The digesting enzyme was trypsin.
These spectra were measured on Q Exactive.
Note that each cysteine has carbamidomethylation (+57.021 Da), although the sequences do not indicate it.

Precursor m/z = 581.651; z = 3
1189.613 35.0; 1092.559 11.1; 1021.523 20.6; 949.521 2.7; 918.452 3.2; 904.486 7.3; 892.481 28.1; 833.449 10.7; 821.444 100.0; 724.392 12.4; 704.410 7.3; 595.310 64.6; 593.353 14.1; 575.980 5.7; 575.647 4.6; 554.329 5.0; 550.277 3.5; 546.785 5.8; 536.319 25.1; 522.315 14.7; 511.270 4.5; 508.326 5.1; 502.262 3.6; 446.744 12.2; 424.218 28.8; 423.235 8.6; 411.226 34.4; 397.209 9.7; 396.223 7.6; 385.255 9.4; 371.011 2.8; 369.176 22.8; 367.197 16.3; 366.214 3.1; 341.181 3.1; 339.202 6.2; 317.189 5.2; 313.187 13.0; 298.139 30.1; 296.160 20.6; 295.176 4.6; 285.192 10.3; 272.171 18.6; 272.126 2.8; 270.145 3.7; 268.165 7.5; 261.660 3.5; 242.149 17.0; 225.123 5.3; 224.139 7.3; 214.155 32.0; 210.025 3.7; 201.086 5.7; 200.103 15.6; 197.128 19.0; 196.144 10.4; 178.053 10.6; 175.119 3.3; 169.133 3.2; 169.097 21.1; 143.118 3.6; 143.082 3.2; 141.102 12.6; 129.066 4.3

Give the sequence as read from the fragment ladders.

Precursor m/z = 581.651, charge = 3+, neutral mass = 1741.931 Da.

For the y series, read from the C-terminus and start from water plus a proton (19.018):
y1 175.119: +156.101 = R
y2 272.171: +97.052 = P
y3 385.255: +113.084 = L/I
y4 522.315: +137.060 = H
y5 593.353: +71.038 = A
y6 724.392: +131.039 = M
y7 821.444: +97.052 = P
y8 892.481: +71.037 = A
y9 1021.523: +129.042 = E
y10 1092.559: +71.036 = A
y11 1189.613: +97.054 = P
From the final y ion to the full peptide (MH+): 553.33 = unidentified residues

The b series is read from the N-terminus and starts from a proton (1.007):
b2 242.149: +241.142 = possibly L/I + Q
b3 313.187: +71.038 = A
b 554.329: +241.142 = possibly L/I + Q

Together the steps give [241.142]A[241.142]PAEAPMAHLPR, with each open stretch written as its mass. Mass does not tell L from I, so L stands for either.

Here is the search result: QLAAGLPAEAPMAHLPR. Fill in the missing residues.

QL accounts for the 241.142 gap (calc. 241.143).
AGL accounts for the 241.142 gap (calc. 241.143).
The peptide's calculated mass is 1741.930 Da.

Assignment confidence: 0.99
Labelled peaks:
internal AG 129.066
internal PA-CO 141.102
internal AA 143.082
internal PA 169.097
y1 175.119
internal AAG 200.103
internal AE 201.086
a2 214.155
b2-H2O 224.139
b2-NH3 225.123
b2 242.149
y4²⁺ 261.660
internal GLP 268.165
internal AEA 272.126
y2 272.171
a3 285.192
b3-H2O 295.176
b3-NH3 296.160
internal PAE 298.139
b3 313.187
internal AGLP 339.202
b4-H2O 366.214
b4-NH3 367.197
internal PAEA 369.176
y3 385.255
y7²⁺ 411.226
b5-H2O 423.235
b5-NH3 424.218
y8²⁺ 446.744
y9-H2O²⁺ 502.262
y9²⁺ 511.270
y4 522.315
b6-H2O 536.319
y10²⁺ 546.785
internal PMAHL 550.277
b6 554.329
precursor-H2O³⁺ 575.647
precursor-NH3³⁺ 575.980
y5 593.353
y11²⁺ 595.310
b8-H2O 704.410
y6 724.392
y7 821.444
b9-H2O 833.449
y8 892.481
b10-H2O 904.486
y9 1021.523
y10 1092.559
y11 1189.613